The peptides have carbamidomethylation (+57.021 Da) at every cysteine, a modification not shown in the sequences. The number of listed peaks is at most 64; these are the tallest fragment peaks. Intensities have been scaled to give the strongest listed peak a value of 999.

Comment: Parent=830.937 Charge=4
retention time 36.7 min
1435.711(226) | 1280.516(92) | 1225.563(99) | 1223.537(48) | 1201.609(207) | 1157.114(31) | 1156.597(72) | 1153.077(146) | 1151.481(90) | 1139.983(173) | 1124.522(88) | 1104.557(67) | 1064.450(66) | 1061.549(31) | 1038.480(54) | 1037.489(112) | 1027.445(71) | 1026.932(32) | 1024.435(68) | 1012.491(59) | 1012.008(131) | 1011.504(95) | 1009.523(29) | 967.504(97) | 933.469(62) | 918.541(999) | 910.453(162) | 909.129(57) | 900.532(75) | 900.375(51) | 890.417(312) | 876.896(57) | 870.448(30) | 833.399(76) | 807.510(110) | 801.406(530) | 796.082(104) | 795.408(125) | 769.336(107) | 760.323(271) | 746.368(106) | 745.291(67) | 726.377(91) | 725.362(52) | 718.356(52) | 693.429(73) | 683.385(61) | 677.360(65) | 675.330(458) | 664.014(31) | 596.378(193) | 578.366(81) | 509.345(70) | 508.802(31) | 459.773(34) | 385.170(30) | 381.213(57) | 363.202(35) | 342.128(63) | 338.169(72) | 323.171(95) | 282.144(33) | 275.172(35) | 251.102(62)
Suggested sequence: KLGPISPPQPPSVSAWNKPLTSFGSAPSSEGAK selected as M+1
Probability: 90%
Alternatives: -
PTMs: none | Formula: C150H235N39O46 | Calculated mass: 3318.7248 Da | Protein match: Protein PRRC2C (PRRC2C, Q9Y520) | Position in protein: 2008-2040 | Species: Homo sapiens | Neutral mass: 3319.719 Da (M+1 peak)
Peak identities: 275.172 = y3, 282.144 = int. SPP, 323.171 = int. PPQ, 338.169 = y7++, 381.213 = int. PPSV, 459.773 = b9++, 509.345 = b5, 578.366 = b6-H2O, 596.378 = b6, 675.330 = y7, 693.429 = b7, 718.356 = y15++, 746.368 = y8, 801.406 = y24+++, 833.399 = y9, 890.417 = y10, 900.532 = b9-H2O, 918.541 = b9, 1011.504 = y20++, 1012.008 = y20++ iso1, 1037.489 = y11, 1104.557 = y22++, 1124.522 = y12, 1153.077 = y23++, 1201.609 = y24++, 1225.563 = y13, 1435.711 = y15
Probable co-eluting peptide: DVPEDVAQEMVESGYVCEGDHK, charge 3, m/z 831.69; its peaks: 745.291 = y6, 1064.450 = y9, 1151.481 = y10, 1280.516 = y11

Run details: Source organism: Homo sapiens. Conditions of this sample: run type: fraction series; strain: Hep3B; material: cells; health: hepatocellular carcinoma; method: Q Exactive, data-dependent LC-MS/MS; fraction: fraction 18. These are HCD spectra.